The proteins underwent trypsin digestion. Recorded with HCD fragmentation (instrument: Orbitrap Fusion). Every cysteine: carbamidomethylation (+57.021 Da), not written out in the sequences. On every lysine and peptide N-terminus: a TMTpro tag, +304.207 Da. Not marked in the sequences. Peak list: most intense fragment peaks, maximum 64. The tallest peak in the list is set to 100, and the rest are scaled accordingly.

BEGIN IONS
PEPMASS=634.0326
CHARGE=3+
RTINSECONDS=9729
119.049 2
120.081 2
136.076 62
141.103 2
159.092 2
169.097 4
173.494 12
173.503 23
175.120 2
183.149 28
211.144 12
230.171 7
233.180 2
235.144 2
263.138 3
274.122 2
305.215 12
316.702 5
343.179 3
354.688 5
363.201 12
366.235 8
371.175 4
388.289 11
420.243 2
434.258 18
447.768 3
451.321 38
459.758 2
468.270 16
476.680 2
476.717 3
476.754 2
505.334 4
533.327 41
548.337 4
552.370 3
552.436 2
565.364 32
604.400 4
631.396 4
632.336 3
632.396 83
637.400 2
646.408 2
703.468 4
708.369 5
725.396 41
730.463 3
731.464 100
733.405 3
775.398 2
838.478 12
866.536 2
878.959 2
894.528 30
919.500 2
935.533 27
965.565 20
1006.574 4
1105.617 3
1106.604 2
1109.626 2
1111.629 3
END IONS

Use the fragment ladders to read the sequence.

Charge 3+ and m/z 634.0326 put the neutral mass of the precursor at 1899.076 Da.

The y series is read from the C-terminus and starts from water plus a proton (19.018):
y1 451.321: +432.303 = K(+304.21)
y2 565.364: +114.043 = N
y3 725.396: +160.032 = C(+57.02)
y4 838.478: +113.082 = L/I
y5 935.533: +97.055 = P
y6 1006.574: +71.041 = A
Gap between the last y ion and the whole peptide (MH+): 893.51 = a gap, not read here

b-ion series, N-terminus onward, starting at 1.007 (a proton):
b1 434.258: +433.251 = E with the terminal +304.21
b2 533.327: +99.069 = V
b3 632.396: +99.069 = V
b4 731.464: +99.068 = V
b5 894.528: +163.064 = Y
b6 965.565: +71.037 = A

Match: EVVVYAPLCNK, calculated mass 1899.079 Da. These steps cannot tell L from I.

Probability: 0.99
Identified fragments: y1 +K at 451.321 | y2 +N at 565.364 | y3 +C at 725.396 | y3 2+ at 363.201 | y4 +L at 838.478 | y5 +P at 935.533 | y5 2+ at 468.270 | y6 +A at 1006.574 | b1 +E at 434.258 | b2 +V at 533.327 | b3 +V at 632.396 | b4 +V at 731.464 | b5 +Y at 894.528 | b6 +A at 965.565 | y2-NH3 at 548.337 | y3-NH3 at 708.369 | y3-NH3 2+ at 354.688 | y5-NH3 2+ at 459.758 | a2 at 505.334 | a3 at 604.400 | a4 at 703.468 | a5 at 866.536 | internal AP-CO at 141.103 | internal AP at 169.097 | internal PL-CO at 183.149 | internal PL at 211.144 | internal VY-CO at 235.144 | internal VY at 263.138 | internal LC at 274.122 | internal PLC at 371.175 | Imm-Y at 136.076 | tag ion at 305.215